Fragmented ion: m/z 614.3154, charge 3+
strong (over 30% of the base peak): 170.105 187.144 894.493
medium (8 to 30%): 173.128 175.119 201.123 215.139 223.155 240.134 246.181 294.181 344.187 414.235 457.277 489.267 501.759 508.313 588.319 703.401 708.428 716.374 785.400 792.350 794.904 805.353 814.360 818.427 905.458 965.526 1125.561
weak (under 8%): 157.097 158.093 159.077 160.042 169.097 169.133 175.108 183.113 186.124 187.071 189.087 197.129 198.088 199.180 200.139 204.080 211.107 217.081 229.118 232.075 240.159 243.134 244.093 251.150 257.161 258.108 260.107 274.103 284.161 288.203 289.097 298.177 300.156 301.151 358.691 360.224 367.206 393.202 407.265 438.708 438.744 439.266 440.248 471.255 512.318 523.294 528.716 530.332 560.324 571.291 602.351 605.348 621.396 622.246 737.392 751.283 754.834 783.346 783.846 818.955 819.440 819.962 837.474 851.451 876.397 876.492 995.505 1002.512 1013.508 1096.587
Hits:
#1 AK[+57.0215]SLMQC[+57.0215]AGESITLFK - 55%
#2 [+57.0215]-AKSLMQC[+57.0215]AGESITLFK - 15%
#3 anything else - 30%
The doubt is over which residue is modified.
Precursor neutral mass: 1839.924 Da
Fragment ions (first sequence):
894.49	y8
708.43	y6
965.53	y9
294.18	y2
240.13	b2-NH3
508.31	y4
588.32	b5
457.28	b4
716.37	b6
1125.56	y10
571.29	b5-NH3
621.40	y5
837.47	y7
438.71	b7 2+
407.27	y3
439.27	b4-H2O
257.16	b2
876.40	b7
440.25	b4-NH3
274.10	int(GES)
289.10	int(C[+57.0215]AG)
358.69	b6 2+
438.74	y8-H2O 2+
560.32	a5
258.11	int(AGE)

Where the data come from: The origin of the sample is Homo sapiens. Recorded for this sample: material: purified recombinant MRN complex with ATM and DNA; strain: Expi293F (expression host); treatment: BS3 crosslinking with 80 bp dsDNA, ATP and ATM; extract: in-gel trypsin digest. The digesting enzyme was trypsin. MS/MS acquired on Orbitrap Exploris 480. Fragment m/z values are singly charged equivalents where a charge could be assigned, and as recorded otherwise.